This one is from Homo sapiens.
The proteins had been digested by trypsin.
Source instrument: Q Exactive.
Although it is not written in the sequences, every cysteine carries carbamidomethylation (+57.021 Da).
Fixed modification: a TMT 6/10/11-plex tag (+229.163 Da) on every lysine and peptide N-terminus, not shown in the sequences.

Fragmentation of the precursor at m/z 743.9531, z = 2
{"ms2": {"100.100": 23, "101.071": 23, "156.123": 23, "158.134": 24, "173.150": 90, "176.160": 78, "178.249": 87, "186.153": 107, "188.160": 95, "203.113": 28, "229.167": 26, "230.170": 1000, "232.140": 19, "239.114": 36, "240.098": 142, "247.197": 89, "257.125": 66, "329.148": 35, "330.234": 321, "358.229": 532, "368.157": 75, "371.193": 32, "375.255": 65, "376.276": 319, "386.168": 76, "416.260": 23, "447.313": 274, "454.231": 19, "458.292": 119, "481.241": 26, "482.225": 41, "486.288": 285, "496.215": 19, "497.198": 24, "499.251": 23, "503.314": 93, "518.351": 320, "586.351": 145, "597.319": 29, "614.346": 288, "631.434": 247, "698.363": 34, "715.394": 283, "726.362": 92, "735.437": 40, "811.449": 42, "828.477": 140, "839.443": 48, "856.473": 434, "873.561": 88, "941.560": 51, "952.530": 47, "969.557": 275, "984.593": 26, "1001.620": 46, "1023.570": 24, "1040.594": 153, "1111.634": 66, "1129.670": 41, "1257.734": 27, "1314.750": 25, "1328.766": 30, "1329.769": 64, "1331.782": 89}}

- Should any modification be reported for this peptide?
  Negative.

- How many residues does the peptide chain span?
  Number of residues: 9.

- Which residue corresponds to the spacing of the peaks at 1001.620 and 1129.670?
  The observed gap, 128.050, agrees with the residue mass of glutamine (Q), 128.059.

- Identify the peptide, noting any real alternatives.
  QQQEILAAK
Certainty: 0.99

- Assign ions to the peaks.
  376.28 y(1); 447.31 y(2); 518.35 y(3); 631.43 y(4); 873.56 y(6); 1001.62 y(7); 1129.67 y(8); 358.23 b(1); 486.29 b(2); 614.35 b(3); 856.47 b(5); 969.56 b(6); 1040.59 b(7); 1111.63 b(8); 984.59 y(7)-NH3; 597.32 b(3)-NH3; 726.36 b(4)-NH3; 839.44 b(5)-NH3; 952.53 b(6)-NH3; 1023.57 b(7)-NH3; 330.23 a(1); 458.29 a(2); 586.35 a(3); 828.48 a(5); 941.56 a(6); 735.44 p-NH3(2+); 257.13 internal-QQ; 368.16 internal-QQE-H2O; 371.19 internal-QEI; 386.17 internal-QQE; 499.25 internal-QQEI; 101.07 imm. Q; 230.17 cleaved tag